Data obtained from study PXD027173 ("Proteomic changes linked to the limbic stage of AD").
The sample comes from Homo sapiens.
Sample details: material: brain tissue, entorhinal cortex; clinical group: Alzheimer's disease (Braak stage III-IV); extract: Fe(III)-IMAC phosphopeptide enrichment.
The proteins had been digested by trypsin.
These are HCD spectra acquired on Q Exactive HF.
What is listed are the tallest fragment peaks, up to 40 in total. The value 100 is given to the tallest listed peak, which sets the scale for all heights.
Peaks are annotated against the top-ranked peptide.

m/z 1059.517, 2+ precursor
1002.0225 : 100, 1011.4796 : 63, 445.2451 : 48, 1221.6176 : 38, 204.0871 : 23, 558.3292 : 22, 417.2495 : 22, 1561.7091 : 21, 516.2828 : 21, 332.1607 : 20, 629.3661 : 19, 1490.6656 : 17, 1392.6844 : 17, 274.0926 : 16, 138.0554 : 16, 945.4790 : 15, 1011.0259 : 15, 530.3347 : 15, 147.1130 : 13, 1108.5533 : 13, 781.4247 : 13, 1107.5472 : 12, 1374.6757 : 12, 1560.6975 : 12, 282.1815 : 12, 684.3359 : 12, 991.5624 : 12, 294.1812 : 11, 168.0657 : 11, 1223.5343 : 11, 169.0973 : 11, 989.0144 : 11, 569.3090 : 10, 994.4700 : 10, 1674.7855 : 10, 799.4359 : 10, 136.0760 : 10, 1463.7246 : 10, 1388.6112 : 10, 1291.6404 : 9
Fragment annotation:
136.0760,immonium Y
147.1130,y1
169.0973,internal-PA
282.1815,b3
294.1812,y2
332.1607,internal-PAY
417.2495,a4
445.2451,b4
516.2828,internal-PAYLA
530.3347,a5
558.3292,b5
569.3090,y4
629.3661,b6
684.3359,y5
799.4359,b8-H3PO4
994.4700,b9
1011.4796,y8
1107.5472,b10
1108.5533,b10 M+1
1221.6176,y10
1388.6112,y11
1560.6975,y13
1561.7091,y13 M+1
Peptide call: LPAYLATS(+79.97)PIPTEDQFFK
How sure: confident
Lower-ranked matches: none in contention
PTMs: phosphorylation on S8 | Chemical formula: C97H145N20O31P | Theoretical neutral mass: 2117.0122 Da | Share of listed intensity explained: 58% | Bond coverage: 12 of 17 | Organism: Homo sapiens